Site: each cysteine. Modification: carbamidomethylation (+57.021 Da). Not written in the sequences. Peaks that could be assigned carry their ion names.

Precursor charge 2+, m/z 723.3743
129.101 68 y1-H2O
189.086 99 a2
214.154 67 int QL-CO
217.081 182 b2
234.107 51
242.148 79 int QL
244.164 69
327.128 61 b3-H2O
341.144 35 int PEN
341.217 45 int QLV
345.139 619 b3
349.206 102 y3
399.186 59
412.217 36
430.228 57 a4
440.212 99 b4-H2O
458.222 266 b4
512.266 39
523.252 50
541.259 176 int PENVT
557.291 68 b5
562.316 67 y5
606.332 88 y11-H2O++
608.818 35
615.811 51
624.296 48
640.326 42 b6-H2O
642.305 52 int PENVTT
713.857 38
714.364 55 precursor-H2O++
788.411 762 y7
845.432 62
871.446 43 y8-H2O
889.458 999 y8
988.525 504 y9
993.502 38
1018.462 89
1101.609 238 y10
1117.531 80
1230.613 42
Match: SEQLVTPENVTTK [near certain, 99%]
Mods: none
Molecular formula: C61H104N16O24
Calculated monoisotopic mass: 1444.7409 Da
Share of listed intensity explained: 86%
Cleavages seen: 7 of 12
Precursor neutral mass: 1444.734 Da

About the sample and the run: Proteolysis: trypsin. Mass spectrometer Orbitrap Fusion Lumos, fragmentation HCD.